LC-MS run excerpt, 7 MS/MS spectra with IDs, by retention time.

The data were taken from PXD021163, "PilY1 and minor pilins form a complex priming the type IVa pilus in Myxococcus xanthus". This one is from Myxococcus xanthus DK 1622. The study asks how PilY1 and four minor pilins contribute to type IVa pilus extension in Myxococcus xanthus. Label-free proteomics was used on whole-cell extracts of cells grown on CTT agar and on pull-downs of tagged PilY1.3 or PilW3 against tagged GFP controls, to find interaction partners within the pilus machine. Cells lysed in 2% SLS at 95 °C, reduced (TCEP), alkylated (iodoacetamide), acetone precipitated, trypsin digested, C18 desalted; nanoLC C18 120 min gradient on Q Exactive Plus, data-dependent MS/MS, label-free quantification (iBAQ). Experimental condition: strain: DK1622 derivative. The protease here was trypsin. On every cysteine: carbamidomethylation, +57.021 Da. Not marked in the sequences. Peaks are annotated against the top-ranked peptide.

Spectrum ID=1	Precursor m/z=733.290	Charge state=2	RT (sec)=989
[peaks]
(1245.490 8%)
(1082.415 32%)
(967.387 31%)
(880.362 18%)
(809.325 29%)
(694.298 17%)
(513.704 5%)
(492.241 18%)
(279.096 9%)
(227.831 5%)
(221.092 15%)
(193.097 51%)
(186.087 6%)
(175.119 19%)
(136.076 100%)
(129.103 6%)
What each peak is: 136.076: Imm-Y | 175.119: y1 | 193.097: a2 | 221.092: b2 | 279.096: int(YD) | 492.241: y4 | 694.298: y6 | 809.325: y7 | 880.362: y8 | 967.387: y9 | 1082.415: y10 | 1245.490: y11
Interpretation: GYYDSADSDSTER
Probability: 0.99
Other possibilities: none found
Measured neutral mass: 1464.565 Da

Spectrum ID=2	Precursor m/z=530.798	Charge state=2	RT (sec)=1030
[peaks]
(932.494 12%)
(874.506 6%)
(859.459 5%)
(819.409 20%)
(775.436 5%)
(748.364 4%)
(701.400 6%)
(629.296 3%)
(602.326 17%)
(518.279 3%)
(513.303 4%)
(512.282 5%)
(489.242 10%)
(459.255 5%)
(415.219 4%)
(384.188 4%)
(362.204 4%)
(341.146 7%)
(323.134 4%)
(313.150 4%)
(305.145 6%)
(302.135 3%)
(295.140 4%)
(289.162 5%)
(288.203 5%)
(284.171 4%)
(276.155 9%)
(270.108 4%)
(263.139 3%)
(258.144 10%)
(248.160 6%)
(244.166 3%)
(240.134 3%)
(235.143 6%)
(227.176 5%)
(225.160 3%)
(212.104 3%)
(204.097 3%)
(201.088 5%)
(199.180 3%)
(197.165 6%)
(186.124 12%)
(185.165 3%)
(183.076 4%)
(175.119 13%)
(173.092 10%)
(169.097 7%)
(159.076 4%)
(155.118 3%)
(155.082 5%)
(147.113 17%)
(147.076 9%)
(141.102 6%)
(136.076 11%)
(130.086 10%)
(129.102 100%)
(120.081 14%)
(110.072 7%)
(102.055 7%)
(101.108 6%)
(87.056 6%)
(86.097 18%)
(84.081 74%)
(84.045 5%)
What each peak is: 84.045: Imm-E-18 | 84.081: Imm-K-17 | 86.097: Imm-L/I | 101.108: a1 | 102.055: Imm-E | 129.102: y1-18 | 130.086: y1-17 | 147.113: y1 | 225.160: b2-17 | 258.144: y2-18 | 276.155: y2 | 518.279: y4 | 748.364: y6 | 819.409: y7 | 932.494: y8
Interpretation: KLATELEEK
Probability: 0.99
Other possibilities: none found
Measured neutral mass: 1059.581 Da

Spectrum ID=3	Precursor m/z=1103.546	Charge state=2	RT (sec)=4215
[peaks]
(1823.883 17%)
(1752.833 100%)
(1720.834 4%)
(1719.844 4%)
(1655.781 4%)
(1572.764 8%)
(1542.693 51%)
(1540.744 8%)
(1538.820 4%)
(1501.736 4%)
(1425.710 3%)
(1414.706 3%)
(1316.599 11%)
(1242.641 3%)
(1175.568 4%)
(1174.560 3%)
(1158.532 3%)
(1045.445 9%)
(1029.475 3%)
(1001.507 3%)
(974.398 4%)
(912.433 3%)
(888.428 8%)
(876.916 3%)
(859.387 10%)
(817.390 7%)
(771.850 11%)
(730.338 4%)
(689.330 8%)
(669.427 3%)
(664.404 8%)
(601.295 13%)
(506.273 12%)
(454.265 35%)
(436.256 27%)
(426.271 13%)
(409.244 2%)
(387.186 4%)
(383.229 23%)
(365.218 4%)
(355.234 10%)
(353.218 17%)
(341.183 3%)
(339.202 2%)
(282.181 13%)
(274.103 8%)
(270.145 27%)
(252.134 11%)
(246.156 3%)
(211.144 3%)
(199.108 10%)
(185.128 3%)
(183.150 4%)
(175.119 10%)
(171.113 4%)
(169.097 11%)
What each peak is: 169.097: int(PA) | 171.113: a2 | 175.119: y1 | 183.150: int(PL-28) | 185.128: int(AL) | 199.108: b2 | 211.144: int(PL) | 246.156: y2 | 252.134: b3-18 | 270.145: b3 | 282.181: int(PAL) | 353.218: int(PALA) | 355.234: a4 | 365.218: b4-18 | 383.229: b4 | 426.271: a5 | 436.256: b5-18 | 454.265: b5 | 601.295: y5 | 664.404: b7 | 730.338: y6 | 771.850: y14^2 | 859.387: y7 | 876.916: y16^2 | 912.433: y17^2 | 974.398: y8 | 1045.445: y9 | 1158.532: y10 | 1316.599: y12 | 1542.693: y14 | 1655.781: y15 | 1752.833: y16 | 1823.883: y17
Interpretation: TPALAPLPESALADEEPEEAR
Probability: 0.99
Other possibilities: none found
Measured neutral mass: 2205.077 Da

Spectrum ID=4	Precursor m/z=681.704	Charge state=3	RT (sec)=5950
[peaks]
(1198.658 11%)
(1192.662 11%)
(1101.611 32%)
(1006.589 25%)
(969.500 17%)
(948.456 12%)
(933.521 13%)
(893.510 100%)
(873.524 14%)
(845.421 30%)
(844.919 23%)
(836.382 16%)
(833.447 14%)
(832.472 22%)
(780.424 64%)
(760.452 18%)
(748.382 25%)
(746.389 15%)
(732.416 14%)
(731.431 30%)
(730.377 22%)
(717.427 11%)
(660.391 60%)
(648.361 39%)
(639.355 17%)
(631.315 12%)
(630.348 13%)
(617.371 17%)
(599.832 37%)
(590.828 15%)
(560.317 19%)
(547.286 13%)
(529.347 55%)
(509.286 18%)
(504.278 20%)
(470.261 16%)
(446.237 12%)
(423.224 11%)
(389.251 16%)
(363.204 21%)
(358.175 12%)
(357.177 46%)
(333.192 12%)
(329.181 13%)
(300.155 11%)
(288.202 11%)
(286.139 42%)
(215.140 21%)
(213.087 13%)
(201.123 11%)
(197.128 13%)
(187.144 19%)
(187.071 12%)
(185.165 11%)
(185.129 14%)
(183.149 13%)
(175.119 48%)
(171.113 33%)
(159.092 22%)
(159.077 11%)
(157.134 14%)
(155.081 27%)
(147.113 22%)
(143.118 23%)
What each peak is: 175.119: y1 | 187.144: a2 | 197.128: b2-18 | 215.140: b2 | 288.202: y2 | 363.204: int(PPPA) | 529.347: y5 | 590.828: y12-18^2 | 599.832: y12^2 | 631.315: b6-18 | 639.355: y13-18^2 | 648.361: y13^2 | 660.391: y6 | 730.377: b7-18 | 731.431: y7 | 748.382: b7 | 832.472: y8 | 933.521: y9 | 1101.611: y11 | 1198.658: y12
Interpretation: LTGTEFVPPPATTAMGALLR
Probability: 0.99
Other possibilities: none found
Measured neutral mass: 2042.090 Da
Probably co-isolated: GLDAILYLDTLR, 2+, precursor 681.89. Ions: 171.113: b2 | 286.139: b3 | 357.177: b4 | 389.251: y3 | 470.261: b5 | 504.278: y4 | 780.424: y6 | 893.510: y7 | 1006.589: y8 | 1192.662: y10

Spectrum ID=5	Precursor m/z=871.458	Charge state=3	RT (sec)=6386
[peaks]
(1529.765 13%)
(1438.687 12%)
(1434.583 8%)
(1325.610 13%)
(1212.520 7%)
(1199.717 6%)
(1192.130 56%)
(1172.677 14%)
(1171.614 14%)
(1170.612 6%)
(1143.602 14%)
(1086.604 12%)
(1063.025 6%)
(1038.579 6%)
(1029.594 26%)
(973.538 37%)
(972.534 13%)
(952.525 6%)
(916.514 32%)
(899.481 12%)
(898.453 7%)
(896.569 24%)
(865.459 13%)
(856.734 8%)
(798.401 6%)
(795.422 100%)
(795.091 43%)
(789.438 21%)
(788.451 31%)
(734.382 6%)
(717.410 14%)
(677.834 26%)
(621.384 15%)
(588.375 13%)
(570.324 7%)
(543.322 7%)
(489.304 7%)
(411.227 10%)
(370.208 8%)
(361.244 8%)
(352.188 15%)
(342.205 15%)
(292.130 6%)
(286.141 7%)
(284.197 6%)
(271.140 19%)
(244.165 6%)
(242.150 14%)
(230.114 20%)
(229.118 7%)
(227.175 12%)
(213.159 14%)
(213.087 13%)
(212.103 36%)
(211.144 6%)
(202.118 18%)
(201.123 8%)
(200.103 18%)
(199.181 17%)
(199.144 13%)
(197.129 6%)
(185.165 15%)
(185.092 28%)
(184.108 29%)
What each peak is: 202.118: a2 | 212.103: b2-18 | 213.087: b2-17 | 230.114: b2 | 361.244: y3 | 370.208: int(QLQ) | 489.304: y4 | 570.324: y10-18^2 | 588.375: y5 | 717.410: y6 | 788.451: y7 | 795.091: y20^3 | 795.422: y20^3 13C | 865.459: precursor-18^3 | 899.481: y8-17 | 916.514: y8 | 1029.594: y9 | 1143.602: y19^2 | 1192.130: y20^2 | 1212.520: b10-17 | 1325.610: b11-17 | 1438.687: b12-17
Interpretation: QTPPDEEREFLLQLQAEVQTLK
Probability: 0.90
Other possibilities: none found
Measured neutral mass: 2611.352 Da

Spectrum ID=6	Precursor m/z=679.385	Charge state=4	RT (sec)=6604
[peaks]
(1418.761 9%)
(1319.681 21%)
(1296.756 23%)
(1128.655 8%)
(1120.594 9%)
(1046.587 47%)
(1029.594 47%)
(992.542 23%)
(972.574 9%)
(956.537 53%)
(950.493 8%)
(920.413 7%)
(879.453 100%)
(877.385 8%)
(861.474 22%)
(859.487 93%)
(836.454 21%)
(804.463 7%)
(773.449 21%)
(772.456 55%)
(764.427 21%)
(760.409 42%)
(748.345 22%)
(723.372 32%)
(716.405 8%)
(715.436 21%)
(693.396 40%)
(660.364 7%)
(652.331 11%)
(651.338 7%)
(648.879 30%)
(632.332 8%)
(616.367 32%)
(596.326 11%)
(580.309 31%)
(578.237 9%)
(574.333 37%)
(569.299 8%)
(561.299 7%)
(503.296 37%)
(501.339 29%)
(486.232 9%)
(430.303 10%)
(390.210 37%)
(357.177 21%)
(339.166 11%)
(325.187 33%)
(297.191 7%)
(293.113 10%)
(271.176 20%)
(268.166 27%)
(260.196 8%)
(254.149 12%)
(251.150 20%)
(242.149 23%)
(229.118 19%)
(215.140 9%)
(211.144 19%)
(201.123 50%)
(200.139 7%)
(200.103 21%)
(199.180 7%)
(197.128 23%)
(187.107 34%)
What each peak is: 197.128: int(VP) | 200.103: int(QA) | 201.123: int(LS) | 242.149: int(LQ) | 251.150: b2 | 254.149: int(GVP) | 260.196: y2 | 268.166: int(VPA) | 325.187: int(AGVP) | 430.303: y4 | 501.339: y5 | 580.309: b5 | 596.326: b11^2 | 616.367: y6 | 648.879: y14^2 | 651.338: b13-18^2 | 693.396: b6 | 715.436: y7 | 764.427: b7 | 772.456: y8 | 859.487: y9 | 879.453: b8 | 972.574: y10 | 992.542: b9 | 1029.594: y11 | 1120.594: b10 | 1128.655: y12 | 1296.756: y14 | 1319.681: b13 | 1418.761: b14
Interpretation: LHTDLLADLQAAGVPAVGLSGVDAGLIK
Probability: 0.99
Other possibilities: none found
Measured neutral mass: 2713.511 Da
Probably co-isolated: EVAGFVLAYEPVWAIGTGR, 3+, precursor 679.03. Ions: 229.118: b2 | 357.177: b4 | 390.210: y4 | 503.296: y5 | 574.333: y6 | 760.409: y7 | 950.493: b9 | 956.537: y9

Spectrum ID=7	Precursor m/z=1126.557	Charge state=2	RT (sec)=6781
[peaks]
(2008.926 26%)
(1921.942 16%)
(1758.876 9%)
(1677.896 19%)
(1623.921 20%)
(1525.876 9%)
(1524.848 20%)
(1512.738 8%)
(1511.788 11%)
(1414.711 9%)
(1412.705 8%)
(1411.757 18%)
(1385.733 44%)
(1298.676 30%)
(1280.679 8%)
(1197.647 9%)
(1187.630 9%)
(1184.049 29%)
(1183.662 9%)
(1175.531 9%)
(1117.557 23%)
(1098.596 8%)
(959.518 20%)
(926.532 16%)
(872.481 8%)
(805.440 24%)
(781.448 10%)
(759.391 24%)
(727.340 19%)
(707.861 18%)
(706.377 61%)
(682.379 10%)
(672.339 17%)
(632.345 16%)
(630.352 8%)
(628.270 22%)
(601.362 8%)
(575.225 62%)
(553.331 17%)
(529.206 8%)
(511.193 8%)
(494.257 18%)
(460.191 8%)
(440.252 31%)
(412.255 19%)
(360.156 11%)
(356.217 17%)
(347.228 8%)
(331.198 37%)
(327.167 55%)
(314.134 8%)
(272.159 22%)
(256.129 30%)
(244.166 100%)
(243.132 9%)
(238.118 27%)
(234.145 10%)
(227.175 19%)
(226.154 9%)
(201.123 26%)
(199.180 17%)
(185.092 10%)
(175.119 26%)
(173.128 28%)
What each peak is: 226.154: y2-18 | 244.166: y2 | 331.198: y3 | 360.156: int(DFP) | 412.255: int(VVNV) | 460.191: b4 | 494.257: y4 | 575.225: b5 | 672.339: b12^2 | 707.861: b13^2 | 1117.557: precursor-18^2 | 1414.711: b13 | 1677.896: y16 | 1758.876: b17 | 1921.942: b18 | 2008.926: b19
Interpretation: MRGDDFPVVNVLAMAAAYSPK
Probability: 0.90
Other possibilities: none found
Measured neutral mass: 2251.099 Da